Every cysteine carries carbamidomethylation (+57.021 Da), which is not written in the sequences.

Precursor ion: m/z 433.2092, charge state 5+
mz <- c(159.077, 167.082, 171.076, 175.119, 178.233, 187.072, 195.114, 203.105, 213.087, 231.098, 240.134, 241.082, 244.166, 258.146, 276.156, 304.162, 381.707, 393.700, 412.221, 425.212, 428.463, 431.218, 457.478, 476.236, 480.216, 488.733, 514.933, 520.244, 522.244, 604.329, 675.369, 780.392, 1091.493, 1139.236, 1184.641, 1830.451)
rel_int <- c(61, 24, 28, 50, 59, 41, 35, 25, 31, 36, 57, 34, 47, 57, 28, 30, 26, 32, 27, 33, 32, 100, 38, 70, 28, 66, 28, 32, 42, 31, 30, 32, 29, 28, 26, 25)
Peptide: ESTEEKPKDAADGEAKAEEK (90%)
Bonds covered: 7 of 19; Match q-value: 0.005; Source protein: Brain acid soluble protein 1 (Basp1, Q91XV3); Taxon: Mus musculus; Order not fixed by the main ion series: E1-A11, G13-E14, E19-K20
Peak assignments: 276.156 is y2; 203.105 is y3²⁺; 476.236 is y4; 604.329 is y5; 675.369 is y6; 431.218 is y8²⁺; 488.733 is y9²⁺; 258.146 is y2-H2O; 393.700 is y7-H2O²⁺; 480.216 is y9-NH3²⁺; 412.221 is int. PKDA

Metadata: The biological source of the sample is Mus musculus. For digestion, trypsin was used. The mass spectrometer used was Orbitrap Fusion Lumos, with HCD as the fragmentation method.